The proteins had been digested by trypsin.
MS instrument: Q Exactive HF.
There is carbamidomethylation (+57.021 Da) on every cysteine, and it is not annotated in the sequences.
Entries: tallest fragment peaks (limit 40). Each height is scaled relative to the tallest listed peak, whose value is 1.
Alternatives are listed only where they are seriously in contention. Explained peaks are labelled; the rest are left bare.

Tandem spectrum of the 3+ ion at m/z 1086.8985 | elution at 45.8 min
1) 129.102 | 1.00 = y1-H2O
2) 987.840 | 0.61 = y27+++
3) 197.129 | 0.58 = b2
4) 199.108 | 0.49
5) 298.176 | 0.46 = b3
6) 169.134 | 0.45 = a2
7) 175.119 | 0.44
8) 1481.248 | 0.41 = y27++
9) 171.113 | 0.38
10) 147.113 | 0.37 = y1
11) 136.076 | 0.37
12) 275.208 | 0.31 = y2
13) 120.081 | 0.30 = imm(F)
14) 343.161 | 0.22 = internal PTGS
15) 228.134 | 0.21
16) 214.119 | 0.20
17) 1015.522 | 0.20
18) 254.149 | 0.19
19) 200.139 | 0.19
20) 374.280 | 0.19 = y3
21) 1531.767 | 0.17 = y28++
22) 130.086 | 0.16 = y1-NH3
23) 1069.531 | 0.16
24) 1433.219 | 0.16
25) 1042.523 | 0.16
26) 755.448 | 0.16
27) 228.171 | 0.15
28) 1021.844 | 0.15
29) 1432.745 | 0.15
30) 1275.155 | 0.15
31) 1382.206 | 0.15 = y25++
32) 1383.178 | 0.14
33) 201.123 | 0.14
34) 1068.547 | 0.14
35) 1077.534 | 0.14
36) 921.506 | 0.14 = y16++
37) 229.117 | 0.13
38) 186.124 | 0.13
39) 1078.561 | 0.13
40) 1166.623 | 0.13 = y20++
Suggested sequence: VPTPTGSATDLTFEAPRETSVEEINEIVKK (probable, 90%)
Modifications: none
Monoisotopic mass: 3257.6667 Da
Mass error: +2.1 ppm
Intensity explained: 54%
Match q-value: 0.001